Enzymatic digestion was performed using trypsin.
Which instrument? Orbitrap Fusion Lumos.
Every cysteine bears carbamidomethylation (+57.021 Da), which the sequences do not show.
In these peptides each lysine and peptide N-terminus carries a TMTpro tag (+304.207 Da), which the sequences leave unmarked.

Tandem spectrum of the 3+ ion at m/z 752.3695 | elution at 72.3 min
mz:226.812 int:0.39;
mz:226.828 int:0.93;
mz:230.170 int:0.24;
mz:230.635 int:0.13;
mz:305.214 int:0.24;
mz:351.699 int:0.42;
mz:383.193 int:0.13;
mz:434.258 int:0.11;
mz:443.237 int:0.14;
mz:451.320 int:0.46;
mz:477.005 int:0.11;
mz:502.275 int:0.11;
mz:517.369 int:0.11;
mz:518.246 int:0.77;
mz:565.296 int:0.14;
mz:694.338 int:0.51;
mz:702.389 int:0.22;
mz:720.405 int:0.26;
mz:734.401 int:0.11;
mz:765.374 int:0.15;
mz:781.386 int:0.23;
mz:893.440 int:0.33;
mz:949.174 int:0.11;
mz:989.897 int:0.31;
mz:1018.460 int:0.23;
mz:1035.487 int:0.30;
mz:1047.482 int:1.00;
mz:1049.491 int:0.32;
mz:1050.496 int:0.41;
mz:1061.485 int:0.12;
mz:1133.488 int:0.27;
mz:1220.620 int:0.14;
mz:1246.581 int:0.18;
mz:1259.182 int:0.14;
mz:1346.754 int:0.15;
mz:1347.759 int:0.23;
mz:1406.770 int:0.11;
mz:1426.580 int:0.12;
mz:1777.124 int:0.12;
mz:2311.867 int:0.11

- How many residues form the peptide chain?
  The peptide is 16 residues long.

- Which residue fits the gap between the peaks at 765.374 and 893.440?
  Observed difference: 128.066. Matching residue: glutamine (Q). Residue mass: 128.059.

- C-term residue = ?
  Arginine, written R.

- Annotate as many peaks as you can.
  230.635 is y3 2+; 702.389 is y5; 351.699 is y5 2+; 1035.487 is y8; 518.246 is y8 2+; 781.386 is y13 2+; 434.258 is b1; 565.296 is b2; 694.338 is b3; 765.374 is b4; 893.440 is b5; 1220.620 is b8; 443.237 is y3-NH3; 1018.460 is y8-NH3; 1133.488 is y9-NH3; 1246.581 is y10-NH3; 305.214 is cleaved tag

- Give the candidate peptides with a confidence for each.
  #1 EMEAQVLDSMDLERER (prob. 99%)

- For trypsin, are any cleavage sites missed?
  The enzyme failed to cut after R14, giving a count of 1.